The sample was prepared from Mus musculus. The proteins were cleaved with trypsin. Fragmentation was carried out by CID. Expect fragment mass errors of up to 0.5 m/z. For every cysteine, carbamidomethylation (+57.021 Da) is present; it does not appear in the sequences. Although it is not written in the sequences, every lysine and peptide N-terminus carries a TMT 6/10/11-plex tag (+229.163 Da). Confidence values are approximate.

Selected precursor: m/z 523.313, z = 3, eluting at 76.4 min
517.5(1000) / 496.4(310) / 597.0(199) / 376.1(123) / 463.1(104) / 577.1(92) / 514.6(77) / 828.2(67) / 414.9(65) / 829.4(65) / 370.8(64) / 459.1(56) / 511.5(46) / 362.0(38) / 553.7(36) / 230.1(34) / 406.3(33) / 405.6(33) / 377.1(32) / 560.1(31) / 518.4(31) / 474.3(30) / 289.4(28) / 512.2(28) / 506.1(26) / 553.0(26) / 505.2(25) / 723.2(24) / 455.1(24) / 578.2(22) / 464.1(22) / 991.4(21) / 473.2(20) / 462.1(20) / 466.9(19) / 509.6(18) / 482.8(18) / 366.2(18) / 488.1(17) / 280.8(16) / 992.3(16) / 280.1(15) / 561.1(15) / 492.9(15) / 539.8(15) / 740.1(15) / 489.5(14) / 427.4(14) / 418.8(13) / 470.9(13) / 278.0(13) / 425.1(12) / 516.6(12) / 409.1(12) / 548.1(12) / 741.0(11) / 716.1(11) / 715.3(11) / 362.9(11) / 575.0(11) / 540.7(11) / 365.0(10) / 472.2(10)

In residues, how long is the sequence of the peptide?
9 residues in total.

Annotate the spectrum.
376.1 is y1 +K; 463.1 is y2 +S; 577.1 is y3 +N; 370.8 is y4(2+) +Y; 828.2 is b5; 991.4 is b6 +Y; 496.4 is b6(2+); 597.0 is b8(2+) +NS; 560.1 is y3-17; 405.6 is b5-18(2+); 517.5 is precursor-18(3+); 377.1 is y1 isotope; 464.1 is y2 isotope; 561.1 is y3-17 isotope; 578.2 is y3 isotope; 992.3 is b6 isotope

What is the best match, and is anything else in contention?
WVVTLYNSK
Chance of being right: 95%

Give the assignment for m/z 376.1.
It is y1 at m/z 376.1: the last residue (K), charge 1+.

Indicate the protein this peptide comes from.
Dehydrogenase/reductase SDR family member 1 (Dhrs1, Q99L04), residues 304 to 312.